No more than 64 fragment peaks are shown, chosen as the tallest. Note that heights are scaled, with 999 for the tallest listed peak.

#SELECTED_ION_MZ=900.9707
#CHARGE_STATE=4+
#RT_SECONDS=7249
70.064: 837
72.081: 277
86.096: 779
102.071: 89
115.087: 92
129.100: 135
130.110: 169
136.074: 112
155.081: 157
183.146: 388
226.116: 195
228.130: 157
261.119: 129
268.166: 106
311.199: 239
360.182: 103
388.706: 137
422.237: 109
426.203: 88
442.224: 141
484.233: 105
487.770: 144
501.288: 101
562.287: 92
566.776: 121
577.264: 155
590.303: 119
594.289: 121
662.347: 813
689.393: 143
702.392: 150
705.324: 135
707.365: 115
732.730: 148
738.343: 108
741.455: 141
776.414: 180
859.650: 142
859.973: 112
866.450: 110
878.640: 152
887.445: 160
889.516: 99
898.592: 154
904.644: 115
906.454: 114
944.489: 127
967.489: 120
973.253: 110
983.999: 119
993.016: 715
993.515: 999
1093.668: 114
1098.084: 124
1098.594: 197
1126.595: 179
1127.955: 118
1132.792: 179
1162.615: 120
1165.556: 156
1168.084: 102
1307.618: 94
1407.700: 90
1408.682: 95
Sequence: VNDLFLNYADLAGPIPPQVGDLPYLETLMFHK (good)
Chemical formula: C169H254N38O47S
Error: +4.5 ppm
Backbone bonds with an ion: 7 of 31
Source protein: Polygalacturonase inhibitor (L484_028061, W9SWB8)
Position in protein: 72-103
Fragment assignments: imm. P = 70.064, imm. V = 72.081, imm. L/I = 86.096, imm. Y = 136.074, internal-GP = 155.081, internal-GPI = 268.166, internal-PPQV = 422.237, y(4) = 562.287, internal-PPQVGD = 594.289, y(17)+++ = 662.347, y(6) = 776.414, y(7)-H2O = 887.445, y(16)++ = 944.489, y(17)++ = 993.016, y(17)++ isotope = 993.515, y(19)++ = 1098.084, y(19)++ isotope = 1098.594, y(20)++ = 1126.595, b(10) = 1165.556

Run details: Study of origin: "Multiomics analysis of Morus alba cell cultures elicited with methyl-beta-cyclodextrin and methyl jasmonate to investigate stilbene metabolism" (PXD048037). The sample comes from Morus alba. Recorded for this sample: material: suspension culture cells; extract: total protein, phenol extraction, tryptic digest; time: 48 h. The proteins had been digested by trypsin. Acquisition: CID on 6550 iFunnel Q-TOF LC/MS.